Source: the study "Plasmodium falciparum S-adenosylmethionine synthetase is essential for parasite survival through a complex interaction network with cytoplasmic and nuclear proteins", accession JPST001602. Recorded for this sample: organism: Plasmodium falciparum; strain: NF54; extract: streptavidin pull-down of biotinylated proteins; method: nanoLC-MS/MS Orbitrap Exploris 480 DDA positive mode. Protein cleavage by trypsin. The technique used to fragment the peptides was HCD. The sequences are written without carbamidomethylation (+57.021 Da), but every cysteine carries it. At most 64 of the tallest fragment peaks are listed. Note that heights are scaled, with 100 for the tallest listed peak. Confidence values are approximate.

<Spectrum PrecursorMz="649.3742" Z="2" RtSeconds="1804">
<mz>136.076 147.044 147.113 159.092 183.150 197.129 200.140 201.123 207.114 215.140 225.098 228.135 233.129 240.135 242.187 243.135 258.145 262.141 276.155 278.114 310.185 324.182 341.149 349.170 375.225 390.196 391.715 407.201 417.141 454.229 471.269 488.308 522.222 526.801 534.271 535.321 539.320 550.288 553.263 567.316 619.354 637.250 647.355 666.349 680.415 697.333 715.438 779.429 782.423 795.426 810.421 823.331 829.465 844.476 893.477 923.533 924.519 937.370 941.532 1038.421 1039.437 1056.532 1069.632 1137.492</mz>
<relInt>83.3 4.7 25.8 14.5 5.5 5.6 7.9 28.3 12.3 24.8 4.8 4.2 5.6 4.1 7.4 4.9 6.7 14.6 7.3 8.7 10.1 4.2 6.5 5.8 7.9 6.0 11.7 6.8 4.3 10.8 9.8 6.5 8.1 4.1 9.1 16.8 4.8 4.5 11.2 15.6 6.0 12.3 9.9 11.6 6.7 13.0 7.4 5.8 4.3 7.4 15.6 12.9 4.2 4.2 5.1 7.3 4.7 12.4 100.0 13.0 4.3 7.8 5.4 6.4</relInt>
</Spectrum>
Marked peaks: 147.113 [y1], 201.123 [a2], 262.141 [y2], 341.149 [internal PEN], 375.225 [y3], 454.229 [internal PENL], 471.269 [y8²⁺], 488.308 [y4], 526.801 [y9-NH3²⁺], 535.321 [y9²⁺], 567.316 [b10-H2O²⁺], 715.438 [y6], 844.476 [y7], 923.533 [b8], 924.519 [y8-NH3], 941.532 [y8], 1069.632 [y9]
Ranking:
#1 DLKPENLLLDK [65%]
#2 DLKPENILLDK [35%]
Mass alone cannot separate the I and L versions.
Another precursor seems to contribute: EIYNILYNEK, charge 2, m/z 649.84; its peaks: 243.135 [b2], 276.155 [y2], 390.196 [y3], 553.263 [y4], 666.349 [y5], 779.429 [y6], 893.477 [y7], 1056.532 [y8]